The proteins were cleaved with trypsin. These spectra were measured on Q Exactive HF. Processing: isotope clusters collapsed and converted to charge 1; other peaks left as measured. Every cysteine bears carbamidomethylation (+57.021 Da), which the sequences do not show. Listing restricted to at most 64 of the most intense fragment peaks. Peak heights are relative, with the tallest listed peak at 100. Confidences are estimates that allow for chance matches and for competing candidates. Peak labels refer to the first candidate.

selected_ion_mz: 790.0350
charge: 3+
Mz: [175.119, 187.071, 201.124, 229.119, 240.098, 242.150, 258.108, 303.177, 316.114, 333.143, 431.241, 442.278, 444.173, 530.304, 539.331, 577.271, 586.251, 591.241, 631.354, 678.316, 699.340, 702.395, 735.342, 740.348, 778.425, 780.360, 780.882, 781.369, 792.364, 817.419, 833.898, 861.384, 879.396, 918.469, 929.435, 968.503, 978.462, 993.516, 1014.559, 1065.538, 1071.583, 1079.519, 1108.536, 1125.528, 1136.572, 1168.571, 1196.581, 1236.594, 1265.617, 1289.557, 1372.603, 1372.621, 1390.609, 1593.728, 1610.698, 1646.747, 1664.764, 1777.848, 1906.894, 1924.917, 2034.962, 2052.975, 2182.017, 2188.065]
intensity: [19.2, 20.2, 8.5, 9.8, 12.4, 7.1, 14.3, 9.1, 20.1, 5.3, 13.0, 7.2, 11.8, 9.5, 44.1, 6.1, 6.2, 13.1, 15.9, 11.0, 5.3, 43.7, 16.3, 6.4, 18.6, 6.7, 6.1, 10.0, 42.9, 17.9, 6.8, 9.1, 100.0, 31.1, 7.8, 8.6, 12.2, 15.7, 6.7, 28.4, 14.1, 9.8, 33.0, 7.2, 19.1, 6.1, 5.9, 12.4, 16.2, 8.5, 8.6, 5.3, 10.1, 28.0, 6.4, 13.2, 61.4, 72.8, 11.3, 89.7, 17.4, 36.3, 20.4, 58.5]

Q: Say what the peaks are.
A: 175.12 y1; 187.07 b2; 201.12 int TV; 240.10 int EQ-H2O; 258.11 int EQ; 316.11 b3; 444.17 b4; 577.27 y4; 591.24 b5; 678.32 y5; 735.34 y6; 740.35 y13++; 780.36 b14-NH3++; 792.36 y7; 861.38 y8-H2O; 879.40 y8; 978.46 y9; 1079.52 y10; 1372.62 b12-H2O; 1593.73 y14; 1646.75 y15-H2O; 1664.76 y15; 1777.85 y16; 1906.89 y17-H2O; 1924.92 y17; 2034.96 y18-H2O; 2052.98 y18; 2182.02 y19

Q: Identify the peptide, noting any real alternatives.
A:
1. DAEQFLANREDTVSGGTSWER (99%)